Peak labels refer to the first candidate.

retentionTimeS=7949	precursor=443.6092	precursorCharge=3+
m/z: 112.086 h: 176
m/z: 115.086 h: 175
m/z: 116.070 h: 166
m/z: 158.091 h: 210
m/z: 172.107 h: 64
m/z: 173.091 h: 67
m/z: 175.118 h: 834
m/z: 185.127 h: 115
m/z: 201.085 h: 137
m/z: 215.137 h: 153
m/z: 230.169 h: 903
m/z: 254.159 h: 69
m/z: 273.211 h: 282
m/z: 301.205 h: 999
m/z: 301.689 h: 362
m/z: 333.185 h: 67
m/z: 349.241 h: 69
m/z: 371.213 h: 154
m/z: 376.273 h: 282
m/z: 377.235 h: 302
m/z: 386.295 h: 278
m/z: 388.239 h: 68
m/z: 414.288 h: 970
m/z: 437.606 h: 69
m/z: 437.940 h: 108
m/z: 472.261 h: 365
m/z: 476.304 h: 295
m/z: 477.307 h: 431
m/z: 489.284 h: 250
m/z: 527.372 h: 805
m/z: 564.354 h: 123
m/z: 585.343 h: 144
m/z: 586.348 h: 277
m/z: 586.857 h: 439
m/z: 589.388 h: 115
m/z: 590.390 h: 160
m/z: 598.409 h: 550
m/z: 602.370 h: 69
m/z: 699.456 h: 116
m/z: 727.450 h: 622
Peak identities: y1 = 175.118; y3 = 388.239; y4 = 489.284; y5 = 602.370; y5++ = 301.689; b1 = 301.205; b2 = 414.288; b3 = 527.372; b4 = 598.409; b5 = 727.450; y1-NH3 = 158.091; y3-NH3 = 371.213; y4-NH3 = 472.261; y5-NH3 = 585.343; a1 = 273.211; a2 = 386.295; a5 = 699.456; precursor-H2O+++ = 437.606; int. AE-CO = 173.091; int. LA = 185.127; int. AE = 201.085; int. LT = 215.137; R-NH3 immonium = 112.086; cleaved tag = 230.169; precursor-H2O+++ isotope = 437.940
Assignment: [TMT6plex]-AILAELTGRR
Chance of being right: 0.99
Precursor error: -6.1 ppm
Cleavages seen: 8 of 9
Precursor neutral mass: 1327.806 Da
Order taken from the database: G8-R9

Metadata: Organisms in this study: Mus musculus and Rattus norvegicus. Proteins were subjected to digestion with trypsin. Instrument = Q Exactive HF.